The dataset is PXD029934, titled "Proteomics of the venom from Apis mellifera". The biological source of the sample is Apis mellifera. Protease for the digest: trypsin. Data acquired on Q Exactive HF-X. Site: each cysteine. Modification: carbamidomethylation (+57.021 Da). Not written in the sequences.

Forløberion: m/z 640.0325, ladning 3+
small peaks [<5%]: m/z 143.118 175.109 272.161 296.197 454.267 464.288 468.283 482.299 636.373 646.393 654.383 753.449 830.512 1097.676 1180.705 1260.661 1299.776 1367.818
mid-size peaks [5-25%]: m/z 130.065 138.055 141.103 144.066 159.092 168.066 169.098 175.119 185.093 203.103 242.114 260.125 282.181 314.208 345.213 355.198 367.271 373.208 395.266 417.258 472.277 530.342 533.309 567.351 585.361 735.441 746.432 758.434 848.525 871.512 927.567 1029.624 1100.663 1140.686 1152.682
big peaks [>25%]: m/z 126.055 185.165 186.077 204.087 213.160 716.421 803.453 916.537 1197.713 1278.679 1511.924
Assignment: VLTTGLPALISWIK plus O-linked sugar of composition HexNAc2 (+406.159 Da), site not determined (high)
Measured neutral mass: 1917.076 Da
Assigned peaks:
| m/z | ion |
|---|---|
| 185.165 | a2 |
| 213.160 | b2 |
| 204.087 | oxonium HexNAc |
| 1511.924 | Y0 |
| 186.077 | oxonium HexNAc-H2O |
| 927.567 | y8 |
| 144.066 | oxonium HexNAc fragment |
| 282.181 | int LPA |
| 242.114 | int TTG-H2O |
| 260.125 | int TTG |
| 138.055 | oxonium HexNAc fragment |
| 848.525 | b9-H2O |
| 567.351 | b6-H2O |
| 395.266 | int LPAL |
| 373.208 | int LTTG |
| 735.441 | b8-H2O |
| 585.361 | b6 |
| 168.066 | oxonium HexNAc-2H2O |
| 159.092 | immonium W |
| 533.309 | y4 |
| 314.208 | b3 |
| 472.277 | b5 |
| 1299.776 | y12 |
| 454.267 | b5-H2O |
| 482.299 | int PALIS |
| 272.161 | int TGL |
| 753.449 | b8 |
| 1180.705 | y11-H2O |
| 830.512 | y7 |
| 646.393 | y5 |
| 464.288 | y8²⁺ |
| 296.197 | b3-H2O |
| 1097.676 | y10 |